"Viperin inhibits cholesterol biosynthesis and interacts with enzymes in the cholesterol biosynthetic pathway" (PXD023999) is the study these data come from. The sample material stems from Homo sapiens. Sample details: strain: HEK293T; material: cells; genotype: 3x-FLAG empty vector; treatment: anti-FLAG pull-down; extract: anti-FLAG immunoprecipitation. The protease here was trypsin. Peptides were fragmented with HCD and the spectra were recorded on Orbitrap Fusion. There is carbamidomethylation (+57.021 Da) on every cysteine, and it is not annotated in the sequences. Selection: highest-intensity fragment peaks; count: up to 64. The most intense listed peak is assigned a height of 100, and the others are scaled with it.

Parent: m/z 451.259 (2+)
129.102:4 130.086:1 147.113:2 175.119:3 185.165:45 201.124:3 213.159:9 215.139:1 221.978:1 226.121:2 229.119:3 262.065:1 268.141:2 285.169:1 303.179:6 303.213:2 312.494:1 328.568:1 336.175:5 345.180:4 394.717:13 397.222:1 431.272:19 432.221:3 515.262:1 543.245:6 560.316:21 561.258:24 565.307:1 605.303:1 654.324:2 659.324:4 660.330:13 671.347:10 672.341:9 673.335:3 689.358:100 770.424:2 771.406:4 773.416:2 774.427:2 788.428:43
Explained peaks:
m/z 129.10: y1-H2O
m/z 130.09: y1-NH3
m/z 147.11: y1
m/z 185.17: a2
m/z 201.12: int VE-CO
m/z 213.16: b2
m/z 229.12: int VE
m/z 285.17: int QR
m/z 303.21: y2
m/z 336.18: y5-H2O(2+)
m/z 345.18: y5(2+)
m/z 394.72: y6(2+)
m/z 431.27: y3
m/z 560.32: y4
m/z 671.35: y5-H2O
m/z 689.36: y5
m/z 770.42: y6-H2O
m/z 771.41: y6-NH3
m/z 788.43: y6
Match: IVEEQRK
Probability correct: 0.90
Elemental formula: C38H68N12O13; Intensity explained: 76%; Cleavages seen: 6 of 6; Measured neutral mass: 900.503 Da